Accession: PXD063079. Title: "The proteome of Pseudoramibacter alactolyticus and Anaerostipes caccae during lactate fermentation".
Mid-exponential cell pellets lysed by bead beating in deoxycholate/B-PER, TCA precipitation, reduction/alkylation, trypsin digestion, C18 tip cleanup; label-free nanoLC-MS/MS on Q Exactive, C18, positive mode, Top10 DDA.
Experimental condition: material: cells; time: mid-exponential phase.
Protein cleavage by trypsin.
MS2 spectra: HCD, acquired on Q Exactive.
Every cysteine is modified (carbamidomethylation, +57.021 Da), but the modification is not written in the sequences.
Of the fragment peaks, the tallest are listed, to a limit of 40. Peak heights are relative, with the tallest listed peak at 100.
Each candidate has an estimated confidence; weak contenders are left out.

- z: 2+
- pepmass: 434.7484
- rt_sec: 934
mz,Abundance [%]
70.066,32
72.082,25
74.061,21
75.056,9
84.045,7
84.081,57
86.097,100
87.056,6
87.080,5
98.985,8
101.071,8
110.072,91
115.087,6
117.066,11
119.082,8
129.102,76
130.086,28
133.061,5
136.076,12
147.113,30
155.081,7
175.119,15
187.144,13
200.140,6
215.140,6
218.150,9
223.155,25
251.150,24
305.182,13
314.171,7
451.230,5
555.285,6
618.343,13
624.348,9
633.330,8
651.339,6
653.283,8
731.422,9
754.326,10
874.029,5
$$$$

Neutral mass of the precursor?
In daltons, 867.482, from (m/z − 1.00728) × 2.

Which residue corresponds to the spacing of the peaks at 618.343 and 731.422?
Observed 113.079, residue mass 113.084, matched to leucine or isoleucine (L/I).

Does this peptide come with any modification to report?
No, there is none to report.

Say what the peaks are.
immonium E-H2O (84.045), immonium K-NH3 (84.081), immonium L/I (86.097), immonium H (110.072), y1-H2O (129.102), y1-NH3 (130.086), y1 (147.113), y2-H2O (200.140), y2 (218.150), a2 (223.155), b2 (251.150), y3 (305.182), internal-LEA (314.171), b4 (451.230), y6 (618.343), b6-H2O (633.330), b6 (651.339), y7 (731.422)

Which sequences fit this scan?
HLEAISAK (99%)